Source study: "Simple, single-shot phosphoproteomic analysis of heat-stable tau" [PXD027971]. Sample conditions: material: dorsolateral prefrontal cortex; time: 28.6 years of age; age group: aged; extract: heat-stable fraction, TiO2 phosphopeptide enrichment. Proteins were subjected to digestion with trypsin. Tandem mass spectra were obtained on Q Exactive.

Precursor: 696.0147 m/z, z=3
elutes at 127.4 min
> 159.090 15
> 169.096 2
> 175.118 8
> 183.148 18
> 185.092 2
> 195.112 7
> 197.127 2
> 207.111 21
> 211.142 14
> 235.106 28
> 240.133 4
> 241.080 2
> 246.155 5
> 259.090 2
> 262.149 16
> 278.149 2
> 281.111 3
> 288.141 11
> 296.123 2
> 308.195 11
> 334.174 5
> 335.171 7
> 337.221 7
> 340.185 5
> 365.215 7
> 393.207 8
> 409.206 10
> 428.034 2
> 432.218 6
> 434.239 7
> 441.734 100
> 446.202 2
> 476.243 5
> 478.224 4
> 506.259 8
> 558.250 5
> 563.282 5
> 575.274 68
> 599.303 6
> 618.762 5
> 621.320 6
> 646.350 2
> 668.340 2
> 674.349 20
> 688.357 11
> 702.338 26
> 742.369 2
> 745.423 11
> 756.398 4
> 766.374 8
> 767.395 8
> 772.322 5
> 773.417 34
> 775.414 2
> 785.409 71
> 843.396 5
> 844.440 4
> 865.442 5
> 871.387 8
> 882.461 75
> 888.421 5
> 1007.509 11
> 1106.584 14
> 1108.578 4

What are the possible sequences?
AYVPLES(ph)PPAVPPLPSESR
Confidence: 0.99

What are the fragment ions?
y1	175.118
y2	262.149
y4	478.224
y5	575.274
y5^2+	288.141
y6	688.357
y7	785.409
y7^2+	393.207
y8	882.461
y8^2+	441.734
b2	235.106
b3	334.174
y5-NH3	558.250
y7-H2O	767.395
y8-NH3	865.442
b7-H3PO4	742.369
b10-H3PO4	1007.509
b11-H3PO4	1106.584
a2	207.111
int PA	169.096
int PL-CO	183.148
int PS	185.092
int PP	195.112
int VP	197.127
int PL	211.142
int PPL	308.195
int PLE	340.185
int PPAV	365.215
int PPLPSE	621.320

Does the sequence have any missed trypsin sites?
No missed cleavages.